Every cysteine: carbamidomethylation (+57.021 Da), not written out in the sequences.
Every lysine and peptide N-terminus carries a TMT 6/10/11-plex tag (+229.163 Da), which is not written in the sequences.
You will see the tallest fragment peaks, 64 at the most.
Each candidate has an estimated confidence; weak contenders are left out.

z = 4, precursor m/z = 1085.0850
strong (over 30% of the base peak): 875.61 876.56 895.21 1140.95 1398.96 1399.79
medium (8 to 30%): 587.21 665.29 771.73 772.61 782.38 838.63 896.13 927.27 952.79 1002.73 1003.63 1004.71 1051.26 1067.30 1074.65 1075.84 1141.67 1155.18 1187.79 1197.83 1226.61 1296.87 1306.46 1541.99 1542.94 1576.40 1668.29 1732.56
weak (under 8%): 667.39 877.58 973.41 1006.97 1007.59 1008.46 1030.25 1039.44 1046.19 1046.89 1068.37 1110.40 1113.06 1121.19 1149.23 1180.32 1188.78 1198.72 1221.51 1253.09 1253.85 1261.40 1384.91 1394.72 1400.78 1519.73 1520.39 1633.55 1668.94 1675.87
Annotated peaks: 875.61 = y7 | 1003.63 = y8 | 1074.65 = y9 | 1187.79 = y10 | 1541.99 = y14 | 771.73 = y14^2 | 587.21 = b6^2 | 665.29 = b8^2 | 838.63 = b11^2 | 895.21 = b12^2 | 1002.73 = b14^2 | 1140.95 = b16^2 | 1197.83 = b18^2 | 1226.61 = b19^2 | 1306.46 = b20^2 | 1398.96 = b22^2 | 1668.29 = b28^2 | 1004.71 = y8 isotope | 1075.84 = y9 isotope | 1542.94 = y14 isotope
Assignment: DVLKEEGVSFLINTFEGGGCGQPSGILAQPTLLYLR
How sure: 99%
Mods: only the fixed ones | Mass error: -1.7 ppm | Explained intensity: 49% | From protein: DNA-dependent protein kinase catalytic subunit (PRKDC, P78527) | Organism: Homo sapiens | Precursor neutral mass: 4336.311 Da

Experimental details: Organism(s): Homo sapiens. Proteins were proteolysed with trypsin. Spectra from Orbitrap Fusion Lumos, fragmentation method CID. MS2 resolution: low (0.5 m/z tolerance).